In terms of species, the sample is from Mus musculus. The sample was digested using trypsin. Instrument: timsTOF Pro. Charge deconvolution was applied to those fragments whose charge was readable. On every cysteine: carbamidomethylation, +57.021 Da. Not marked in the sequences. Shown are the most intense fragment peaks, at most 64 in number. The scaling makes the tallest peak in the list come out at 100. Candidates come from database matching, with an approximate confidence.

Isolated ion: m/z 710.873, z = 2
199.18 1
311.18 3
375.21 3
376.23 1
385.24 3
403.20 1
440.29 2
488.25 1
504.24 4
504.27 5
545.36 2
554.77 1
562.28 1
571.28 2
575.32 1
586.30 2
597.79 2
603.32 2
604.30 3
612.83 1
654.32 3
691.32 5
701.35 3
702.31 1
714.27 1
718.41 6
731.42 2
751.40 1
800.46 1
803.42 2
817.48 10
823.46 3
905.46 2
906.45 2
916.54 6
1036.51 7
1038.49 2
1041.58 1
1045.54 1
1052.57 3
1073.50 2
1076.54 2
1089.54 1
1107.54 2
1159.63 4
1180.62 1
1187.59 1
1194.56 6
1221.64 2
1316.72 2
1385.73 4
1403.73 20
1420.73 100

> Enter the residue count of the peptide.
The peptide has 13 residues.

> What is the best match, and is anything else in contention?
LLSAMK[hydroxyisobutyryl]EDAAASK
P(correct): 90%

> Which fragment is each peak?
1420.73 is prec | 1036.51 is y9 | 1194.56 is y11 | 691.32 is y7 | 654.32 is y12++ | 385.24 is b4 | 1107.54 is y10 | 905.46 is y8 | 597.79 is y11++ | 1187.59 is b11 | 562.28 is y6 | 376.23 is y4 | 199.18 is a2 | 1089.54 is y10-H2O | 1045.54 is b9

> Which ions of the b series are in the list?
b4, b9 and b11.

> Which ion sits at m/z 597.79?
m/z 597.79: y11++, the last 11 residues (SAMKEDAAASK), charge 2+.

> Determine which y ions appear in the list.
y4, y6, y7, y8, y9, y10, y11 and y12.